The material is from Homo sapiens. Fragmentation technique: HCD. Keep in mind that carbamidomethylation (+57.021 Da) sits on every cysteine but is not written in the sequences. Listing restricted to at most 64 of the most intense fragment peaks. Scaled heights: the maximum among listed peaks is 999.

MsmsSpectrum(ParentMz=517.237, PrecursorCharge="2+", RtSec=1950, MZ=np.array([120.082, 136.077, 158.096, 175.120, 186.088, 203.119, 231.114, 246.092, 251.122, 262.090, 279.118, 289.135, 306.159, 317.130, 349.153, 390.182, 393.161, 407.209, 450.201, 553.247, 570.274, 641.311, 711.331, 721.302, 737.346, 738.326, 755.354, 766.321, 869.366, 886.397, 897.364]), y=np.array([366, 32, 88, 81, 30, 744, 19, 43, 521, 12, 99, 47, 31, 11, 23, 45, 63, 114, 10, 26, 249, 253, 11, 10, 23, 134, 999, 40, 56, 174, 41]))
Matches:
1. FMNAYTMR (0.99)
Formula: C45H68N12O12S2
Cleavages seen: 7 of 7
Species: Homo sapiens
Marked peaks: 175.120 (y1), 306.159 (y2), 407.209 (y3), 570.274 (y4), 641.311 (y5), 755.354 (y6), 886.397 (y7), 279.118 (b2), 393.161 (b3), 289.135 (y2-NH3), 390.182 (y3-NH3), 553.247 (y4-NH3), 737.346 (y6-H2O), 738.326 (y6-NH3), 869.366 (y7-NH3), 251.122 (a2), 186.088 (int(NA)), 246.092 (int(MN)), 317.130 (int(MNA)), 349.153 (int(NAY)), 450.201 (int(NAYT)), 120.082 (imm F), 136.077 (imm Y)